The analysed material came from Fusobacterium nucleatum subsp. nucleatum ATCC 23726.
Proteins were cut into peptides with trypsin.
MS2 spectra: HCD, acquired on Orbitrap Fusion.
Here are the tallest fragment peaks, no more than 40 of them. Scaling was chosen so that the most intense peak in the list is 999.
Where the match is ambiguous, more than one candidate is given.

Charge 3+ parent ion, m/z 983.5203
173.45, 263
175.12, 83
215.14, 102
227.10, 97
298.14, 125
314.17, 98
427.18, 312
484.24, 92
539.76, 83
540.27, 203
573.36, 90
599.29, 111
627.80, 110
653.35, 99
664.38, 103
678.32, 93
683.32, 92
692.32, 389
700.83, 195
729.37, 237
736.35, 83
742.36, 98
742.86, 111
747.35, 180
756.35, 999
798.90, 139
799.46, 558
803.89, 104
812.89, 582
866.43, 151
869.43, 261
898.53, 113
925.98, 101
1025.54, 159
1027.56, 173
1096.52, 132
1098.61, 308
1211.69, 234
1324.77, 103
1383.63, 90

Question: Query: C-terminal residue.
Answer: Lysine (K)

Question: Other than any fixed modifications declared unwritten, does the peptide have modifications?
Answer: No modifications to list.

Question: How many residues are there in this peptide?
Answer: 27 residues in total.

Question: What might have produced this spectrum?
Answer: GRVLGMDHTETGEQLLLAEVPEAEILK (confidence 0.99)

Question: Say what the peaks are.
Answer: int(PE) (227.10), int(PEA) (298.14), int(LAE) (314.17), int(PEAE) (427.18), b9++ (484.24), b10-H2O++ (539.76), int(PEAEI) (540.27), y5 (573.36), b11++ (599.29), b12++ (627.80), int(PEAEIL) (653.35), b13-H2O++ (683.32), b13++ (692.32), b7 (729.37), b14-H2O++ (747.35), b14++ (756.35), y7 (799.46), b15-H2O++ (803.89), b15++ (812.89), b8 (866.43), b16++ (869.43), y8 (898.53), b17++ (925.98), y9 (1027.56), b10 (1096.52), y10 (1098.61), y11 (1211.69), y12 (1324.77), b13 (1383.63)

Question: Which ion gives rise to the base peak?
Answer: The ion b14++ gives the peak at m/z 756.35; it corresponds to the first 14 residues (GRVLGMDHTETGEQ), charge 2+.